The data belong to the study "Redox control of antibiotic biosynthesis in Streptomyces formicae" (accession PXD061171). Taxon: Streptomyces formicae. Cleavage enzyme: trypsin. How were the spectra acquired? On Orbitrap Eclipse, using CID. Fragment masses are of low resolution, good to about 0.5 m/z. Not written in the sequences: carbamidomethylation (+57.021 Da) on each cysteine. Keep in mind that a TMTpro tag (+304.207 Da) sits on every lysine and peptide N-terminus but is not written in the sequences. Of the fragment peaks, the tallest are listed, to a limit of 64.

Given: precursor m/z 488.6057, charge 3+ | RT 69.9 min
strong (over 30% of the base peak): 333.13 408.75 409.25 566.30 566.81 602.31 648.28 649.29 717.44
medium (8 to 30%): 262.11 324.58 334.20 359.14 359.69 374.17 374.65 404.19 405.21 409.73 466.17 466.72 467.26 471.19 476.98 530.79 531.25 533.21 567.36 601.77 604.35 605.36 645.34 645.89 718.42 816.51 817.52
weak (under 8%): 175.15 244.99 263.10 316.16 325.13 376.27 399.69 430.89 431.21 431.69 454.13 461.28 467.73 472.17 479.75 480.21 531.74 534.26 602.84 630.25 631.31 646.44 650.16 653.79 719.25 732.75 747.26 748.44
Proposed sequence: AIDLVDEAASR (prob. 99%)
Modifications: only the fixed ones
Formula: C56[13C]7H107N15[15N]2O22
Calculated mass: 1462.7952 Da
Share of listed intensity explained: 61%
Cleavages seen: 9 of 10
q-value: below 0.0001
Protein match: Chaperone protein ClpB (clpB, A0A291QCB4)
Measured neutral mass: 1462.795 Da
Order not fixed by the main ion series: I2-D3
Peak assignments:
m/z 175.15: y1
m/z 262.11: y2
m/z 324.58: y6²⁺
m/z 333.13: y3
m/z 374.17: y7²⁺
m/z 376.27: b1
m/z 399.69: b5-H2O²⁺
m/z 404.19: y4
m/z 405.21: y4 isotope
m/z 408.75: b5²⁺
m/z 430.89: y8²⁺
m/z 461.28: a2
m/z 466.72: b6²⁺
m/z 530.79: b7²⁺
m/z 533.21: y5
m/z 534.26: y5 isotope
m/z 566.81: b8²⁺
m/z 602.31: b9²⁺
m/z 604.35: b3
m/z 605.36: b3 isotope
m/z 630.25: y6-H2O
m/z 645.34: b10²⁺
m/z 648.28: y6
m/z 649.29: y6 isotope
m/z 717.44: b4
m/z 718.42: b4 isotope
m/z 747.26: y7
m/z 816.51: b5